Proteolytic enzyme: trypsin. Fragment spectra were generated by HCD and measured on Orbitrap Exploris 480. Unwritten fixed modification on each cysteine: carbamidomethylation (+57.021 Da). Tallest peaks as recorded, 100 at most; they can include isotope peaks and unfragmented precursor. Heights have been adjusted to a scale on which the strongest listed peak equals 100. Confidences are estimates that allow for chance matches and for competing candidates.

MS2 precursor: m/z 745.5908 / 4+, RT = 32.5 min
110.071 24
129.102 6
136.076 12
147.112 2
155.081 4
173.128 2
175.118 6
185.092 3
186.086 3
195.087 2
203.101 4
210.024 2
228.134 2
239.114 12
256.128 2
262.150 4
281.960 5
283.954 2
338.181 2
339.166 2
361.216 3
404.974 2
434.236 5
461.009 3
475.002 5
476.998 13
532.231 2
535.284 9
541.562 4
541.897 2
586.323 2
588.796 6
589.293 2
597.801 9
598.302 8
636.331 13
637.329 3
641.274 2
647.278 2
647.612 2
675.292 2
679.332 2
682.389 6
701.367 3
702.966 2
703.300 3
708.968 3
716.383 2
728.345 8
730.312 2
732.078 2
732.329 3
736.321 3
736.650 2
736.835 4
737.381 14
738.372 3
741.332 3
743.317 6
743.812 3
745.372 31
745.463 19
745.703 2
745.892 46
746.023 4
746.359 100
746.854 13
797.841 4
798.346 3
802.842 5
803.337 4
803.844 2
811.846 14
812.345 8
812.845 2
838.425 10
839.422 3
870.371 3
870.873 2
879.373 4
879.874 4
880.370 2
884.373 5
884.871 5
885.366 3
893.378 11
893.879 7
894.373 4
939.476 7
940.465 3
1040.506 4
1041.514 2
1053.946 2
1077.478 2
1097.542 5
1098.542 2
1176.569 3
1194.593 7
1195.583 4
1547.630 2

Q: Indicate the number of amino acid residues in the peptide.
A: The peptide has 27 residues.

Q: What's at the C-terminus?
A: R, that is, arginine.

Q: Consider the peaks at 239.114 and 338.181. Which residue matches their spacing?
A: The two peaks differ by 99.067; this matches valine (V), residue mass 99.068.

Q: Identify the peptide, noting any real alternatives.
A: HTVGMATEEEDREHYPGTTTTTTGTTR [confident, 99%]

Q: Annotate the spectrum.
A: 175.12 = y1, 434.24 = y4, 535.28 = y5, 636.33 = y6, 737.38 = y7, 838.43 = y8, 939.48 = y9, 1097.54 = y11, 1194.59 = y12, 597.80 = y12^2, 679.33 = y13^2, 239.11 = b2, 338.18 = b3, 743.32 = b13^2, 811.85 = b14^2, 541.56 = b14^3, 893.38 = b15^2, 647.28 = b17^3, 588.80 = y12-H2O^2, 802.84 = b14-H2O^2, 884.37 = b15-H2O^2, 741.33 = parent-NH3^4, 155.08 = internal-PG, 185.09 = internal-TT-H2O, 203.10 = internal-TT, 256.13 = internal-PGT, 110.07 = imm(H), 136.08 = imm(Y), 541.90 = b14^3 isotope, 589.29 = y12-H2O^2 isotope, 598.30 = y12^2 isotope, 637.33 = y6 isotope, 647.61 = b17^3 isotope, 743.81 = b13^2 isotope, 803.34 = b14-H2O^2 isotope, 803.84 = b14-H2O^2 2nd isotope, 812.35 = b14^2 isotope, 812.85 = b14^2 2nd isotope, 839.42 = y8 isotope, 884.87 = b15-H2O^2 isotope, 885.37 = b15-H2O^2 2nd isotope, 893.88 = b15^2 isotope, 894.37 = b15^2 2nd isotope, 1098.54 = y11 isotope